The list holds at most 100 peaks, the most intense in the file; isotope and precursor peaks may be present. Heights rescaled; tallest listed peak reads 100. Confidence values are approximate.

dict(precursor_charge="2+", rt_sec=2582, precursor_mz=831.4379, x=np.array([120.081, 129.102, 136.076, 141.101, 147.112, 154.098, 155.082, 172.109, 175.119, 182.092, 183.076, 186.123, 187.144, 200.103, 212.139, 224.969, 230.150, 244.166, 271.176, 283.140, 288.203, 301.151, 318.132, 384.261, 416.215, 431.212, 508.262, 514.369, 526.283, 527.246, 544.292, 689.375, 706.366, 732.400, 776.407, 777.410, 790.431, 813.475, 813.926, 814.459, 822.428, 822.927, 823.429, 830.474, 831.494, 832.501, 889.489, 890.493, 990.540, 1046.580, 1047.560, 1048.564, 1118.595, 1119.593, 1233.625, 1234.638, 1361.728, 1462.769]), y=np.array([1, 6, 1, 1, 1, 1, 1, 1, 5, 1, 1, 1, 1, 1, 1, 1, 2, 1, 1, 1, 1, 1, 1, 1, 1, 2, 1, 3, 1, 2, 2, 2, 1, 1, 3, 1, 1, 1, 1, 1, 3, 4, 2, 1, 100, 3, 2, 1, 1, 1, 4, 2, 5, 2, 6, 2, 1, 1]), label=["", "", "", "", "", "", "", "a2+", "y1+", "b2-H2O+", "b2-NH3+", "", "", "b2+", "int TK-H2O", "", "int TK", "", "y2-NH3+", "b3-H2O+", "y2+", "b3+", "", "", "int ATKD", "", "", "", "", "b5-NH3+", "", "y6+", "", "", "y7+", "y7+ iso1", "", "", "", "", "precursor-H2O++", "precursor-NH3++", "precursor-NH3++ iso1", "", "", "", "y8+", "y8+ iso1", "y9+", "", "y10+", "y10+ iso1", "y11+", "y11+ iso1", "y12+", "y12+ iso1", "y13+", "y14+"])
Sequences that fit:
- QATKDAGTISGMNVLR, probability 0.99
Modified residues: none | Formula: C68H120N22O24S | Matched intensity: 31% | Bonds covered: 11 of 15 | From protein: Heat shock protein 70 (DPMN_076441, A0A9D3YM93) | Organism: Dreissena polymorpha | Measured neutral mass: 1660.861 Da

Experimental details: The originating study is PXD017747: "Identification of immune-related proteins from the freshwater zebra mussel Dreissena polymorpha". Derived from Dreissena polymorpha. The protease used was trypsin. What were the spectra measured on? Q Exactive HF.